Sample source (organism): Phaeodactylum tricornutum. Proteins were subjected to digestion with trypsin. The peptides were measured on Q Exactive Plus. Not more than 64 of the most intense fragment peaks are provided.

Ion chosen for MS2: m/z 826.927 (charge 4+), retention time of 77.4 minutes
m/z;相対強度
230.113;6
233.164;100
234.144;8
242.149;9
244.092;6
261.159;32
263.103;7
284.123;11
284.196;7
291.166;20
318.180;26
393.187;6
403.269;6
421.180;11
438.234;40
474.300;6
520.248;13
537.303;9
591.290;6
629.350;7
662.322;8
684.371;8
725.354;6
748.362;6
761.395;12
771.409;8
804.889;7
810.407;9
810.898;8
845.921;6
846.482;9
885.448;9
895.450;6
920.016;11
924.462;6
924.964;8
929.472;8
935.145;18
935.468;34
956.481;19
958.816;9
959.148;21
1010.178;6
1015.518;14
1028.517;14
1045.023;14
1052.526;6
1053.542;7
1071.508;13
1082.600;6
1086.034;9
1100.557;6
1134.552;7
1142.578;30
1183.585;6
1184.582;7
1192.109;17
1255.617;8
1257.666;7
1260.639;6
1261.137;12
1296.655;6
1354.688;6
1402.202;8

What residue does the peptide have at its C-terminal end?
Lysine (K).

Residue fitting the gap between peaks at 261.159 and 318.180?
gap=57.021; residue=glycine (G); residue mass=57.021

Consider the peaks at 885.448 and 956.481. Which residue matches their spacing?
The spacing comes out at 71.033. That corresponds to alanine (A), residue mass 71.037.

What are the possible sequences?
#1 FLGLAPDAHVIDSTVREEVALDANSFVFGSK: secure

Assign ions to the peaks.
| m/z | ion |
|---|---|
| 234.144 | y2 |
| 291.166 | y3 |
| 438.234 | y4 |
| 537.303 | y5 |
| 684.371 | y6 |
| 771.409 | y7 |
| 885.448 | y8 |
| 956.481 | y9 |
| 1071.508 | y10 |
| 1184.582 | y11 |
| 1255.617 | y12 |
| 1354.688 | y13 |
| 1028.517 | y19^2 |
| 1086.034 | y20^2 |
| 1142.578 | y21^2 |
| 1192.109 | y22^2 |
| 1260.639 | y23^2 |
| 1402.202 | y26^2 |
| 935.145 | y26^3 |
| 958.816 | y27^3 |
| 1015.518 | y29^3 |
| 261.159 | b2 |
| 318.180 | b3 |
| 1053.542 | b30^3 |
| 1183.585 | y22-17^2 |
| 1052.526 | b20-17^2 |
| 233.164 | a2 |
| 242.149 | int GLA |
| 284.123 | int APD |
| 284.196 | int LGL |
| 421.180 | int PDAH |
| 520.248 | int PDAHV |
| 959.148 | y27^3 isotope |
| 1261.137 | y23^2 isotope |

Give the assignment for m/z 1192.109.
The peak at m/z 1192.109 is y22^2: the last 22 residues (VIDSTVREEVALDANSFVFGSK), charge 2+.